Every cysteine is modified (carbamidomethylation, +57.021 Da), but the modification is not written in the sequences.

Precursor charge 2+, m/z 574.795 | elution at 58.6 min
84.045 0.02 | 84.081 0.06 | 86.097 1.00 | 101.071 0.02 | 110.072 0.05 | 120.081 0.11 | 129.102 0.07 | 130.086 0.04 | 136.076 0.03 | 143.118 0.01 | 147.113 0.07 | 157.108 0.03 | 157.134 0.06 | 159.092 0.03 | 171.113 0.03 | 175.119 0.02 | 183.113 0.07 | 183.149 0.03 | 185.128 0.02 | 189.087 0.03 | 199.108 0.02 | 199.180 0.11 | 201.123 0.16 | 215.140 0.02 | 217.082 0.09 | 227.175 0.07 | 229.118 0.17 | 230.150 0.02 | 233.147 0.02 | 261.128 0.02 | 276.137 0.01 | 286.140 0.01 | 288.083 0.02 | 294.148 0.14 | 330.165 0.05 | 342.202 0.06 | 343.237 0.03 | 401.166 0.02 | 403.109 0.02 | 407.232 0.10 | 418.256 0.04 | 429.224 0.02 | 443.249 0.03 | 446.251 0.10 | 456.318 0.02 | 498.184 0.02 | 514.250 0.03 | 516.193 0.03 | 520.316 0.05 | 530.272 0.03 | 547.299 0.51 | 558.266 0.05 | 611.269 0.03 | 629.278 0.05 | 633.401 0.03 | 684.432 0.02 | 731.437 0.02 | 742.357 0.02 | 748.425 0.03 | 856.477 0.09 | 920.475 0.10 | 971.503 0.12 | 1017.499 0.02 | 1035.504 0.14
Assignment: IDGDDLLIM(+15.99)K
Reliability: 99%
Alternative assignments: none found
PTMs: oxidation on M9 | Formula: C49H85N11O18S | Calculated monoisotopic mass: 1147.5795 Da | Explained intensity: 65% | Observed mass: 1147.575 Da | Order not shown by the fragments: none
What each peak is:
84.08  imm. K-NH3
86.10  imm. L/I
129.10  y(1)-H2O
130.09  y(1)-NH3
147.11  y(1)
199.18  int(LL-CO)
201.12  a(2)
227.18  int(LL)
229.12  b(2)
230.15  y(2)-CH4SO
261.13  int(IM(+15.99))
276.14  y(2)-H2O
286.14  b(3)
288.08  int(DGD)
294.15  y(2)
342.20  int(DLL)
343.24  y(3)-CH4SO
401.17  b(4)
403.11  int(DGDD)
407.23  y(3)
456.32  y(4)-CH4SO
498.18  b(5)-H2O
516.19  b(5)
520.32  y(4)
611.27  b(6)-H2O
629.28  b(6)
633.40  y(5)
684.43  y(6)-CH4SO
742.36  b(7)
748.43  y(6)
856.48  y(8)-CH4SO
920.48  y(8)
971.50  y(9)-CH4SO
1017.50  y(9)-H2O
1035.50  y(9)

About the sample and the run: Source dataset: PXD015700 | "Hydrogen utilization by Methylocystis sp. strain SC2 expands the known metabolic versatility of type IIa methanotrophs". Source species: Methylocystis hydrogenophila. Sample details: strain: SC2; material: cells. Proteins were proteolysed with trypsin. These spectra were measured on Q Exactive.